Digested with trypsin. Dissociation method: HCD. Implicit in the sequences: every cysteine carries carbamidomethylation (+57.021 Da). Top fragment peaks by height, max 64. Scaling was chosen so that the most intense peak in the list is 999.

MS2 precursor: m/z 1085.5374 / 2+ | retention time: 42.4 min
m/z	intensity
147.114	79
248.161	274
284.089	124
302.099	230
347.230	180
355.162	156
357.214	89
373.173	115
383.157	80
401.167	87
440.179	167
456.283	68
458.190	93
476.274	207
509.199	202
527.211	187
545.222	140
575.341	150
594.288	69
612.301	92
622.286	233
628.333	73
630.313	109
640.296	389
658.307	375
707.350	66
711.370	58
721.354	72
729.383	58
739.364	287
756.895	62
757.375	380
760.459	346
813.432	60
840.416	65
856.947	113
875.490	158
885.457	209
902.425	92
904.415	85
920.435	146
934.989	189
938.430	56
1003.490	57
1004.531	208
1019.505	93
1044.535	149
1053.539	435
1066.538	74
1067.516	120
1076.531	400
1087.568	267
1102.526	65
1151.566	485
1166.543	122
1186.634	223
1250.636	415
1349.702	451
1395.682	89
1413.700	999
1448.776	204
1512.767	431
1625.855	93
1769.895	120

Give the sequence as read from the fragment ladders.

Neutral mass 2169.060 Da (precursor m/z 1085.5374, 2+).

y ladder as read from the C-terminus, with water plus a proton (19.018) as the base:
y1 147.114: +128.096 = K
y2 248.161: +101.047 = T
y3 347.230: +99.069 = V
y4 476.274: +129.044 = E
y5 575.341: +99.067 = V
y7 760.459: +185.118 = a gap (could be G + K, in either order)
y8 875.490: +115.031 = D
y9 1004.531: +129.041 = E
y10 1151.566: +147.035 = M(+15.99)
y11 1250.636: +99.070 = V
y12 1413.700: +163.064 = Y
y13 1512.767: +99.067 = V
y14 1625.855: +113.088 = L/I
y16 1769.895: +144.040 = a gap (could be G + S, in either order)
Mass difference, last y ion to MH+: 400.17 = a stretch of undetermined residues

b ladder, read from the N-terminal end, beginning with a proton (1.007):
b ion 302.099: +301.092 = a gap (could be D + W, in either order)
b ion 401.167: +99.068 = V
b ion 458.190: +57.023 = G
b ion 545.222: +87.032 = S
b ion 658.307: +113.085 = L/I
b ion 757.375: +99.068 = V
b ion 920.435: +163.060 = Y
b ion 1019.505: +99.070 = V
b ion 1166.543: +147.038 = M(+15.99)

Putting the steps together: (301.092 Da)VGSLVYVM(ox)ED(185.118 Da)VEVTK. This is not a full sequence. Leu and Ile weigh the same, so both are written L.

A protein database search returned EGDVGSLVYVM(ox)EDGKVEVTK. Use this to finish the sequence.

301.092 Da is EGD, whose residues add up to 301.091.
185.118 Da is GK, whose residues add up to 185.116.
Its calculated mass is 2169.051 Da, and the precursor gives 2169.060.

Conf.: very high, 99%
Annotation: 1413.700 [y12]; 1151.566 [y10]; 1349.702 [y12-CH4SO]; 1053.539 [precursor-CH4SO(2+)]; 1512.767 [y13]; 1250.636 [y11]; 1076.531 [precursor-H2O(2+)]; 640.296 [b7-H2O]; 757.375 [b8]; 658.307 [b7]; 760.459 [y7]; 739.364 [b8-H2O]; 248.161 [y2]; 1087.568 [y10-CH4SO]; 302.099 [b3]; 1186.634 [y11-CH4SO]; 885.457 [y16(2+)]; 1004.531 [y9]; 476.274 [y4]; 1448.776 [y13-CH4SO]; 934.989 [y17(2+)]; 527.211 [b6-H2O]; 347.230 [y3]; 440.179 [b5-H2O]; 875.490 [y8]; 575.341 [y5]; 920.435 [b9]; 545.222 [b6]; 284.089 [b3-H2O]; 1166.543 [b11]; 1769.895 [y16]; 373.173 [a4]; 856.947 [y15(2+)]; 630.313 [a7]; 1019.505 [b10]; 1625.855 [y14]; 458.190 [b5]; 902.425 [b9-H2O]; 357.214 [int(KVE)]; 1395.682 [y12-H2O]; 401.167 [b4]; 383.157 [b4-H2O]; 147.114 [y1]; 456.283 [int(KVEV)]; 707.350 [y12(2+)]; 756.895 [y13(2+)]; 813.432 [y14(2+)]; 729.383 [a8]